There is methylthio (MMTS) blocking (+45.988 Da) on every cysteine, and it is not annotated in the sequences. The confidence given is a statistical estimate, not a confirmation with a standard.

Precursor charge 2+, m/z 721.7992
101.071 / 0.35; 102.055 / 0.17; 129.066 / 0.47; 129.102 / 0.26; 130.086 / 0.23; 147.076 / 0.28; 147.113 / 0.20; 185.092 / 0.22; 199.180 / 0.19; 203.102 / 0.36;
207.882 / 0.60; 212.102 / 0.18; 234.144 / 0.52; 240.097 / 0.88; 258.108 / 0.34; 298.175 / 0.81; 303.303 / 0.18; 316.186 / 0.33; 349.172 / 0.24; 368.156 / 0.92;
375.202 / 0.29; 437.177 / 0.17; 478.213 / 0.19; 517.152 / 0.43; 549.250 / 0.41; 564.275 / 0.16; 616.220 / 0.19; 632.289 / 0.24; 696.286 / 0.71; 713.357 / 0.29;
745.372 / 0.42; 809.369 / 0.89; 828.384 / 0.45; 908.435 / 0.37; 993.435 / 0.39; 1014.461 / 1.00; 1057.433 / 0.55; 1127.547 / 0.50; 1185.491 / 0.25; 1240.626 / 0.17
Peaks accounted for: Q immonium 101.071, a1 102.055, y1-H2O 129.102, y1-NH3 130.086, y1 147.113, y2 234.144, b2-H2O 240.097, b2 258.108, y3 349.172, b3-H2O 368.156, y4 478.213, b4-H2O 517.152, y5 549.250, b5-H2O 616.220, y6-CH4SO 632.289, y6 696.286, y7-CH4SO 745.372, y7 809.369, y8 908.435, y9-CH4SO 993.435, y9 1057.433, y10 1185.491
Peptide call: EQQCVIM(+15.99)AEN(+0.98)SK [99%]
PTMs: oxidation on M7 and deamidation on N10 | Formula: C56H95N15O23S3 | Calculated monoisotopic mass: 1441.5887 Da | Precursor error: -3.4 ppm | Share of listed intensity explained: 58% | Observed mass: 1441.584 Da

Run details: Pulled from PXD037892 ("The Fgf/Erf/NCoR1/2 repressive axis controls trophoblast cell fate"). The analysed material came from Mus musculus. Sample conditions: strain: TSGFP trophoblast stem cell line; material: trophoblast stem cells; genotype: Tbl1x-3xFlag overexpression; treatment: PD0325901; dose: 3 µM; extract: anti-FLAG co-immunoprecipitation of nuclear extract, on-bead digest; method: Q Exactive HF. Digestion enzyme: trypsin. Fragmentation was carried out by HCD.